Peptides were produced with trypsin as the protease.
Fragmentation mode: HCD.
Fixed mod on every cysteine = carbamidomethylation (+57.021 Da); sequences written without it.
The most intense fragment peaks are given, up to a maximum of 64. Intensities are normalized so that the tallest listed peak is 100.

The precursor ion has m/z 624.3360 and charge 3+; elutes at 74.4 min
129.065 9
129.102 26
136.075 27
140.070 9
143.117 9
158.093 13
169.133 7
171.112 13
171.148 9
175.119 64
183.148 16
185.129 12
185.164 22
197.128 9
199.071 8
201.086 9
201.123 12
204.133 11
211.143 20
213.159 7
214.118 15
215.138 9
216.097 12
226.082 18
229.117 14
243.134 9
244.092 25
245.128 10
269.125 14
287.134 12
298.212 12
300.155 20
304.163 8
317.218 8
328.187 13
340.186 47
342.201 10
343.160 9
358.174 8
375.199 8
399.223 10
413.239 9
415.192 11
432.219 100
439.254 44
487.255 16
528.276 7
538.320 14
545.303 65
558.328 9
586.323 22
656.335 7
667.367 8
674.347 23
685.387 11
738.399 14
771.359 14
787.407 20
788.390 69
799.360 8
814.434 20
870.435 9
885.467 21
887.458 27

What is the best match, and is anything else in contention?
* FPLEVVEAVVNEIGAER, probability 0.99

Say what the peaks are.
129.065 (internal GA) | 143.117 (internal AV-CO) | 158.093 (y1-NH3) | 171.112 (internal AV) | 175.119 (y1) | 183.148 (internal PL-CO) | 201.086 (internal EA) | 201.123 (internal EV-CO) | 211.143 (internal PL) | 214.118 (internal VN) | 215.138 (internal LE-CO) | 216.097 (internal NE-CO) | 226.082 (internal NE-H2O) | 229.117 (internal EV) | 243.134 (internal LE) | 244.092 (internal NE) | 245.128 (b2) | 287.134 (y2-NH3) | 300.155 (internal VEA) | 304.163 (y2) | 328.187 (internal EVV) | 340.186 (internal PLE) | 342.201 (internal LEV) | 343.160 (internal VNE) | 358.174 (y3-NH3) | 375.199 (y3) | 399.223 (internal VVEA) | 415.192 (y4-NH3) | 432.219 (y4) | 439.254 (internal PLEV) | 487.255 (b4) | 528.276 (y5-NH3) | 538.320 (internal PLEVV) | 545.303 (y5) | 558.328 (a5) | 586.323 (b5) | 656.335 (y6-H2O) | 667.367 (internal PLEVVE) | 674.347 (y6) | 685.387 (b6) | 771.359 (y7-NH3) | 788.390 (y7) | 814.434 (b7) | 870.435 (y8-NH3) | 885.467 (b8) | 887.458 (y8)

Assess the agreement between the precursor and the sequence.
The theoretical m/z is 624.3352, which gives an error of +1.4 ppm.